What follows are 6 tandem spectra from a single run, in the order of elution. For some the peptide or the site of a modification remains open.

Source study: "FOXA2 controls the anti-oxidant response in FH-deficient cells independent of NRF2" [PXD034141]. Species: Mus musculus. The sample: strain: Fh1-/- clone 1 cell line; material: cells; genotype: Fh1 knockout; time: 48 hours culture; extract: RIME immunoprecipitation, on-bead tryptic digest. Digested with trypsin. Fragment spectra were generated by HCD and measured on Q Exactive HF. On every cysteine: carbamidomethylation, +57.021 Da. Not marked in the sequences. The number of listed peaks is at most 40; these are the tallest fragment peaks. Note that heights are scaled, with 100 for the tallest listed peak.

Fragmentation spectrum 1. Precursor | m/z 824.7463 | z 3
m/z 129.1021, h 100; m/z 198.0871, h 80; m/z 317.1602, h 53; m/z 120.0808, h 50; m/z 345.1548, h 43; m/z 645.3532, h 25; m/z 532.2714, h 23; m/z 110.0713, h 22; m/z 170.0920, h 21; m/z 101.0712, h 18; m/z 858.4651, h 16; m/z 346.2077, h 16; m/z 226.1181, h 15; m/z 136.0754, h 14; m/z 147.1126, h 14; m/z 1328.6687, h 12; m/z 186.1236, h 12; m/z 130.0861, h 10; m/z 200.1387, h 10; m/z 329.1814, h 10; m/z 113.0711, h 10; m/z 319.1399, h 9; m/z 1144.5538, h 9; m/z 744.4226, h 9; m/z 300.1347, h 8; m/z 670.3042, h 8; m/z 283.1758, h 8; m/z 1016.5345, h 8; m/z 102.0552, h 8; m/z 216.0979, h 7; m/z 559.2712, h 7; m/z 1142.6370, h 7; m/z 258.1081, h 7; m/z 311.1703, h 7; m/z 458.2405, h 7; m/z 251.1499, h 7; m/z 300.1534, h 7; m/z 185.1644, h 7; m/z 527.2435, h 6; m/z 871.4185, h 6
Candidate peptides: {"[Delta:H(2)C(2)]-NGFIQSLKDDPSQSANVLGEAQK": "very likely"}
Calculated mass: 2471.2292 Da
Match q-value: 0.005
Precursor neutral mass: 2471.217 Da
Peaks accounted for: 129.1021: y1-H2O, 198.0871: b2, 317.1602: a3, 120.0808: imm F, 345.1548: b3, 645.3532: y6, 532.2714: y5, 170.0920: a2, 101.0712: imm Q, 858.4651: y8, 346.2077: y3, 147.1126: y1, 130.0861: y1-NH3, 329.1814: y3-NH3, 113.0711: a1, 1144.5538: b10, 744.4226: y7, 1016.5345: y10, 102.0552: imm E, 216.0979: QS internal, 258.1081: GEA internal, 458.2405: b4, 300.1534: LGE internal

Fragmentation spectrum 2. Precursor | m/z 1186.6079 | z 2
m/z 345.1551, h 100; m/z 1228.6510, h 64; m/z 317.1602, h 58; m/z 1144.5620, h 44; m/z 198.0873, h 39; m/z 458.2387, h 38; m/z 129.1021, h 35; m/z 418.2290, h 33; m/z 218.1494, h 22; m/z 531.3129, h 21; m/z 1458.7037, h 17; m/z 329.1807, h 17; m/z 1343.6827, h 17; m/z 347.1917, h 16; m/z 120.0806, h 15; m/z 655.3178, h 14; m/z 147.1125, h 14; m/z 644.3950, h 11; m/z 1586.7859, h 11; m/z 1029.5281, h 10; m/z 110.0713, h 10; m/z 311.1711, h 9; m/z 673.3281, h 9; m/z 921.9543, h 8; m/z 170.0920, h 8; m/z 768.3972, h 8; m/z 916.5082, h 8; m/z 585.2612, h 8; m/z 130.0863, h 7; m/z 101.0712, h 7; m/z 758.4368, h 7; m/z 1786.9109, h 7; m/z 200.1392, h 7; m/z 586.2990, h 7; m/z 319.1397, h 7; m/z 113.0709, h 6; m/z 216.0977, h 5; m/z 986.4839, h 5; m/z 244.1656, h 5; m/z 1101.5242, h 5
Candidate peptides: {"[Delta:H(2)C(2)]-NGFIQSLKDDPSQSANLLAEAK": "very likely"}
Calculated mass: 2371.2020 Da
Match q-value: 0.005
Precursor neutral mass: 2371.201 Da
Peaks accounted for: 345.1551: b3, 1228.6510: y12, 317.1602: a3, 1144.5620: b10, 198.0873: b2, 458.2387: b4, 129.1021: y1-H2O, 418.2290: y4, 218.1494: y2, 531.3129: y5, 1458.7037: y14, 329.1807: y3-H2O, 1343.6827: y13, 347.1917: y3, 120.0806: imm F, 655.3178: b6-H2O, 147.1125: y1, 644.3950: y6, 1586.7859: y15, 1029.5281: b9, 673.3281: b6, 170.0920: a2, 768.3972: b7-H2O, 916.5082: y9, 585.2612: PSQSAN internal, 130.0863: y1-NH3, 101.0712: imm Q, 758.4368: y7, 1786.9109: y17, 200.1392: y2-H2O, 586.2990: b5, 113.0709: a1, 216.0977: QS internal

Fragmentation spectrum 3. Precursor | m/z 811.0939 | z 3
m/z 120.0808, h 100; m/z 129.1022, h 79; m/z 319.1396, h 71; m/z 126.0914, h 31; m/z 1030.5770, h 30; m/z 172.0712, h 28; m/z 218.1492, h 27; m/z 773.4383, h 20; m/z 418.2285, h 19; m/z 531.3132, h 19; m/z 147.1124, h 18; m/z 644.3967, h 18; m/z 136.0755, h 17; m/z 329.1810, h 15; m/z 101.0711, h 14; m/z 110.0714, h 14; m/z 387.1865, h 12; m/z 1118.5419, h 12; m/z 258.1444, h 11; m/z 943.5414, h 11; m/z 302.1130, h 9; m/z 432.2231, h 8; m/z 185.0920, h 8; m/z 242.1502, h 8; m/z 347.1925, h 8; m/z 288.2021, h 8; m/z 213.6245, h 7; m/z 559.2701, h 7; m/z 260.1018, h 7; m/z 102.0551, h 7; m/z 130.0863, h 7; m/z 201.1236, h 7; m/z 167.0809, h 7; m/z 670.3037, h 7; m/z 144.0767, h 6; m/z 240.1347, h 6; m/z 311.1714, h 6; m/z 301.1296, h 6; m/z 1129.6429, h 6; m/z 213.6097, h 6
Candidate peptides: {"NGFIQSLKDDPSVSK[Acetyl]EILAEAK": "very likely"}
Calculated mass: 2430.2642 Da
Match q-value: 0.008
Precursor neutral mass: 2430.260 Da
Peaks accounted for: 120.0808: imm F, 129.1022: y1-H2O, 319.1396: b3, 126.0914: imm K(ac)-NH3, 1030.5770: y9, 172.0712: b2, 218.1492: y2, 773.4383: y7, 418.2285: y4, 531.3132: y5, 147.1124: y1, 644.3967: y6, 329.1810: y3-H2O, 101.0711: imm Q, 387.1865: SK[Acetyl]E internal, 1118.5419: b10, 258.1444: SK[Acetyl] internal, 943.5414: y8, 302.1130: b3-NH3, 432.2231: b4, 185.0920: PS internal, 242.1502: IQ internal, 347.1925: y3, 102.0551: imm E, 130.0863: y1-NH3, 201.1236: y2-NH3, 167.0809: PS-H2O internal, 144.0767: a2, 240.1347: SK[Acetyl]-H2O internal, 301.1296: b3-H2O, 1129.6429: y10

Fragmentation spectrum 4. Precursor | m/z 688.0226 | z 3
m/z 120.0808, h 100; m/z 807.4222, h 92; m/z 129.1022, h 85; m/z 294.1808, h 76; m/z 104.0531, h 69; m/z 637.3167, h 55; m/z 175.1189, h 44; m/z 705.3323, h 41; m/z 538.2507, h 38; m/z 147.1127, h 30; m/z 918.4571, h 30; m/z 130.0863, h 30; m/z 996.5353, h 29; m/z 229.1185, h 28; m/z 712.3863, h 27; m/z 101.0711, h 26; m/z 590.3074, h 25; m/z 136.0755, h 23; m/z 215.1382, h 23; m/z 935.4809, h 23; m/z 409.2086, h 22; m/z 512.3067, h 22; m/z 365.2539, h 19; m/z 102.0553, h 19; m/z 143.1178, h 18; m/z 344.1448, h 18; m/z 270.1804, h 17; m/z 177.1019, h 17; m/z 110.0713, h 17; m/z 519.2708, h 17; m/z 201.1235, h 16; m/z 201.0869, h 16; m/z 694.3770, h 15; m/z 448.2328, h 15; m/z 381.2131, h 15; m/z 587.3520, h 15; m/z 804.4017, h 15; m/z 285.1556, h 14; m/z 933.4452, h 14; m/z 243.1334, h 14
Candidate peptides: {"[Formyl]-LKLEAELGNMQGLVEDFK": "toss-up", "LK[Formyl]LEAELGNMQGLVEDFK": "long shot"}
Precursor neutral mass: 2061.046 Da
Peaks accounted for (top candidate): 120.0808: imm F, 807.4222: y7, 129.1022: y1-H2O, 294.1808: y2, 104.0531: imm M, 637.3167: y5, 538.2507: y4, 147.1127: y1, 918.4571: y8-NH3, 130.0863: y1-NH3, 996.5353: b9, 229.1185: VE internal, 712.3863: b6, 101.0711: imm Q, 215.1382: LE-CO internal, 935.4809: y8, 409.2086: y3, 512.3067: b4, 365.2539: b3-H2O, 102.0553: imm E, 344.1448: VED internal, 270.1804: b2, 201.1235: VE-CO internal, 201.0869: EA internal, 694.3770: b6-H2O, 285.1556: LGN internal, 243.1334: LE internal

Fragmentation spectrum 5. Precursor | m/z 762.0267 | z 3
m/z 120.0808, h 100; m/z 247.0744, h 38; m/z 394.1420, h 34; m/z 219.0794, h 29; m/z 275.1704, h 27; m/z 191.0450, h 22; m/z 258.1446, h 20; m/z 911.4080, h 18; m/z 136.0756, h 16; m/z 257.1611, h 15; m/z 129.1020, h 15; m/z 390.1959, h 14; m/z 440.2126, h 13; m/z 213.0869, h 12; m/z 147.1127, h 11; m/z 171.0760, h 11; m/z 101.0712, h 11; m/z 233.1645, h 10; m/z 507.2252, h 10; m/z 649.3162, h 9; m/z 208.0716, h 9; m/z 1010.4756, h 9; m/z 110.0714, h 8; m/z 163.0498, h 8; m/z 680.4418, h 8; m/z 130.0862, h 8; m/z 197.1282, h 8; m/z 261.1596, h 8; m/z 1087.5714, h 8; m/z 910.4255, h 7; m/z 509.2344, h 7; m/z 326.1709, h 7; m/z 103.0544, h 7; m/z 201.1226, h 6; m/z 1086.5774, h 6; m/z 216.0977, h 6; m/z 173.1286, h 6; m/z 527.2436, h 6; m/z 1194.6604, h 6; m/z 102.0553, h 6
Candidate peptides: {"DMFLQPDLNSLVDFSTAN[Deamidated]QK": "very likely"}
Calculated mass: 2283.0729 Da
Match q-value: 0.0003
Precursor neutral mass: 2283.058 Da
Peaks accounted for: 120.0808: imm F, 247.0744: b2, 394.1420: b3, 219.0794: a2, 275.1704: y2, 258.1446: y2-NH3, 911.4080: y8, 257.1611: y2-H2O, 129.1020: y1-H2O, 390.1959: y3, 440.2126: PDLN internal, 213.0869: PD internal, 147.1127: y1, 101.0712: imm Q, 233.1645: FL-CO internal, 507.2252: b4, 649.3162: y6, 1010.4756: y9, 130.0862: y1-NH3, 261.1596: FL internal, 326.1709: PDL internal, 201.1226: SL internal, 173.1286: SL-CO internal, 527.2436: PDLNS internal

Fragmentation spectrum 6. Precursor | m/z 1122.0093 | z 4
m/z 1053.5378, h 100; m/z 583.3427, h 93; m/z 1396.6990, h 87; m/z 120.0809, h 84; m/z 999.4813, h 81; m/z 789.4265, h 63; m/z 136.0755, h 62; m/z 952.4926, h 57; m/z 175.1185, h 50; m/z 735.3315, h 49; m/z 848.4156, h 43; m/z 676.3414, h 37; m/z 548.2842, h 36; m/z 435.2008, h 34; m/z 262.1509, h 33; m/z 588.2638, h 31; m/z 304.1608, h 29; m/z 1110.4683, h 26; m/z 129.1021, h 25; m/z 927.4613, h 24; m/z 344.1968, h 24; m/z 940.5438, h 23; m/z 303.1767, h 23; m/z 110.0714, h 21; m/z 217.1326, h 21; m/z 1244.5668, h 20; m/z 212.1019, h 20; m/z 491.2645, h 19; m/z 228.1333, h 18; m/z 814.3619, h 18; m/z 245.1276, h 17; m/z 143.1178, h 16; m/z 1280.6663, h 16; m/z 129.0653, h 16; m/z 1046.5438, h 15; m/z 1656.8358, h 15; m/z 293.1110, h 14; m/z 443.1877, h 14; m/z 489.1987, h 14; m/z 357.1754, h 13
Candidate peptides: {"GLFDEEM[Oxidation]NEILTDPSDDTKGFFDPNTEENLTYLQLMER with an M+2 precursor": "toss-up", "GLFDEEM[Oxidation]N[Deamidated]EILTDPSDDTKGFFDPNTEENLTYLQLMER with an M+1 precursor": "long shot", "GLFDEEM[Oxidation]NEILTDPSDDTKGFFDPN[Deamidated]TEENLTYLQLMER with an M+1 precursor": "long shot"}
Precursor neutral mass: 4484.008 Da (M+2 peak)
Peaks accounted for (top candidate): 1053.5378: y8, 120.0809: imm F, 789.4265: y6, 136.0755: imm Y, 952.4926: y7, 175.1185: y1, 676.3414: y5, 548.2842: y4, 435.2008: y3, 304.1608: y2, 212.1019: PN internal, 228.1333: NL internal, 143.1178: a2, 1280.6663: y10, 357.1754: NEI internal